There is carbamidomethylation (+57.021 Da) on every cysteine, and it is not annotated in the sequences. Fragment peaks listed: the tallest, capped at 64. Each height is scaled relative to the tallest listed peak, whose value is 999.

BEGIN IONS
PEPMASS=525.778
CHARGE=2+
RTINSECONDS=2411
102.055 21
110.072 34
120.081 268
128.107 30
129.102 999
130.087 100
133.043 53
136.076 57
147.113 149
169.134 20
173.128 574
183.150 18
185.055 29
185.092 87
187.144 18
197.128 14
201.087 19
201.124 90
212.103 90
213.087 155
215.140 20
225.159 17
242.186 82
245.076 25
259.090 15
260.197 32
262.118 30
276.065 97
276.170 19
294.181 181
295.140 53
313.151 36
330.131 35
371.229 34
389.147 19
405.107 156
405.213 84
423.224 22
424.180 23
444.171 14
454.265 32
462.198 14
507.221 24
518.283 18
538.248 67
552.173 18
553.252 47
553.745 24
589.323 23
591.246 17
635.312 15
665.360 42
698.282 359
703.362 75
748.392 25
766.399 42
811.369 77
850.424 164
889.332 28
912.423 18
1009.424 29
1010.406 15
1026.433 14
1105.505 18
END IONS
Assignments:
102.06: E immonium
120.08: F immonium
129.10: y1-18
130.09: y1-17
147.11: y1
173.13: a2
201.12: b2
242.19: y2-18
260.20: y2
330.13: int. AEE
371.23: y3-18
444.17: int. NAEE
462.20: int. FNAE
518.28: y4
589.32: y5
703.36: y6
850.42: y7
Assignment: SIFNAEEIK 99%
Monoisotopic mass: 1049.5393 Da
Matched intensity: 54%
Backbone bonds with an ion: 6 of 8
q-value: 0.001
Protein: Uncharacterized protein (TPE_2325, S6A917)
Protein positions: 88-96
Neutral mass: 1049.541 Da

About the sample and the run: Sample conditions: organism: Treponema pedis; material: cell pellet. Enzyme used for proteolysis: trypsin. The measurements were made on Q Exactive.